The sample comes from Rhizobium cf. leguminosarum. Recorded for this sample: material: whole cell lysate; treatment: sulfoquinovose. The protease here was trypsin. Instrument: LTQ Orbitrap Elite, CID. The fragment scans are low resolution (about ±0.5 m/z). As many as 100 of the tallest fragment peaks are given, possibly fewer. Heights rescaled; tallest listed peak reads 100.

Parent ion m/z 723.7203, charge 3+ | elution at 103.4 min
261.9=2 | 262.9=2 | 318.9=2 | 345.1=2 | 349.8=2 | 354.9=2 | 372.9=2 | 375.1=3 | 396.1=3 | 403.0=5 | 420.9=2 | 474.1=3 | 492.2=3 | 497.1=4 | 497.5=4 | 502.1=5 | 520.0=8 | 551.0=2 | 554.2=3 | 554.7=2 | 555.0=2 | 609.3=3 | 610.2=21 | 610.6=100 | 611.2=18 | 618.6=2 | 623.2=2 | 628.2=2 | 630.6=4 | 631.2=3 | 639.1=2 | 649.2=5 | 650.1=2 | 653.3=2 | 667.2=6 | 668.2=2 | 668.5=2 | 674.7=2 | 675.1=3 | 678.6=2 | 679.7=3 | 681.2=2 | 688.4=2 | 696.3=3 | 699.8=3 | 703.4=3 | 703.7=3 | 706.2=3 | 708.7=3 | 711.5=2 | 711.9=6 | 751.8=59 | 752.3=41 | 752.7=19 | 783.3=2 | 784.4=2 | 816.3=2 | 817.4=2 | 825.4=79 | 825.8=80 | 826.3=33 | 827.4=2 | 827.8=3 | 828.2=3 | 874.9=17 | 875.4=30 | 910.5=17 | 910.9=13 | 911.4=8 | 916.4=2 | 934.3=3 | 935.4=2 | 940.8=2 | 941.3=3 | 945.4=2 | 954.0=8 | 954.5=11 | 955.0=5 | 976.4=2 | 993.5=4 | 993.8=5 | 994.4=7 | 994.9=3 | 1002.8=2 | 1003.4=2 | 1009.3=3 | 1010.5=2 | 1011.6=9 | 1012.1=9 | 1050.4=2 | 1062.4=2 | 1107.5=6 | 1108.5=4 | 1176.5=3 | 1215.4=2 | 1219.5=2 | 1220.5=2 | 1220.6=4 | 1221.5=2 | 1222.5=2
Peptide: FN[+0.9840]SAVFPGLQGGPLMHIIAAK
Confidence: good
PTMs: deamidation on N2 | Precursor error: -2.8 ppm | Cleavages seen: 13 of 20 | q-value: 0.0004 | Observed mass: 2168.139 Da
Peak labels:
  403.0 b4-H2O
  502.1 b5-H2O
  520.0 b5
  554.2 y11++
  649.2 b6-H2O
  667.2 b6
  668.2 b6 13C
  703.4 y14++
  751.8 y15++
  783.3 y7
  825.8 y16++
  827.8 b16++
  874.9 y17++
  910.5 y18++
  916.4 b9-H2O
  934.3 b9
  935.4 b9 13C
  954.5 y19++
  993.5 y9
  1011.6 y20++
  1012.1 b20++
  1062.4 b10
  1107.5 y11
  1108.5 y11 13C
  1176.5 b12